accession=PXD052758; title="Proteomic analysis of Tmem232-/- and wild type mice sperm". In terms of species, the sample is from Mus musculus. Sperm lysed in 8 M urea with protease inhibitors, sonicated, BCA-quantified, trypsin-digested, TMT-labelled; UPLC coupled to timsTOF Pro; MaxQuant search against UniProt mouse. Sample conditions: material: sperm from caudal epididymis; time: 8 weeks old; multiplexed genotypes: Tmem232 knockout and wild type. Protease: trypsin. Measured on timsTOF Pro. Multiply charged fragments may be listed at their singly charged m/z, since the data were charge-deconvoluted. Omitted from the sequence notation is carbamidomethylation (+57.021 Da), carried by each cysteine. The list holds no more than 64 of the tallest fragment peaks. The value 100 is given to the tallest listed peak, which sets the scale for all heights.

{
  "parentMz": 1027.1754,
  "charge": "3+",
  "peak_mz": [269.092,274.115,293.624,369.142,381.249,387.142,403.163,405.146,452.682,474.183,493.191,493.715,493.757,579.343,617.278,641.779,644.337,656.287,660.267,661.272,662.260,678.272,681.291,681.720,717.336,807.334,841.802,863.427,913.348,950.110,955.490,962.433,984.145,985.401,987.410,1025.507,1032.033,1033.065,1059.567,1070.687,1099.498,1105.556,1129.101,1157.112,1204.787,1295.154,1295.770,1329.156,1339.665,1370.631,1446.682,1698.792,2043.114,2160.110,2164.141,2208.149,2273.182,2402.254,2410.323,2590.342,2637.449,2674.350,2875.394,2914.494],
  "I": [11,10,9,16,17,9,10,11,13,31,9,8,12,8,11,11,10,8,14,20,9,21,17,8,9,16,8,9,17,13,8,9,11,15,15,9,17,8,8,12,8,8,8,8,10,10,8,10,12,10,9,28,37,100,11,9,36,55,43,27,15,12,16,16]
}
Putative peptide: [+42.0106]-SSSTSWELPLVAVCQVTSTPNKQENFK
Conf.: weak, 60%
Other contenders: none of these - weak, 40%
Observed mass: 3078.504 Da
Explained peaks:
mz,ion
2160.110,y19
2402.254,y21
2273.182,y20
474.183,b5-H2O
678.272,b6
381.249,internal-PLVA
1032.033,y18²⁺
660.267,b6-H2O
493.757,y8-H2O²⁺
1329.156,y23-H2O²⁺
403.163,internal-SWE
1105.556,y9